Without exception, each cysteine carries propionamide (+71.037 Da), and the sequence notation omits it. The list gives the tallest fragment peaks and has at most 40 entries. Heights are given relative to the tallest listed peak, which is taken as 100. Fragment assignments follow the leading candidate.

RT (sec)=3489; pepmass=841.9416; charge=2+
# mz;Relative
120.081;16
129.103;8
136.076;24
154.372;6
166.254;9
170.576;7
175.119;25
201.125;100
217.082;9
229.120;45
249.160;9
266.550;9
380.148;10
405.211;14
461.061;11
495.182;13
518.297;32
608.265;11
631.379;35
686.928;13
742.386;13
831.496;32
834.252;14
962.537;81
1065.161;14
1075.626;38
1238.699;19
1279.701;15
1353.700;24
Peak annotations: 175.12 -> y1; 405.21 -> y3; 518.30 -> y4; 631.38 -> y5; 831.50 -> y6; 962.54 -> y7; 1075.63 -> y8; 1238.70 -> y9; 1353.70 -> y10; 229.12 -> b2; 608.27 -> b5; 201.13 -> a2; 217.08 -> int(TD); 380.15 -> int(TDY); 136.08 -> Imm-Y
Ranked matches:
* DLTDYLMK(+72.02)ILTER	leaning
Observed mass: 1681.869 Da

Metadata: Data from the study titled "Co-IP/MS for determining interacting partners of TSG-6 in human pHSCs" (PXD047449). Taxonomy: Homo sapiens. Experimental condition: material: primary hepatic stellate cells; treatment: recombinant His-tagged TSG-6; time: 2 h; extract: anti-His tag co-immunoprecipitation. The protease used was trypsin. For these measurements the instrument was Orbitrap Fusion and fragmentation was done by HCD.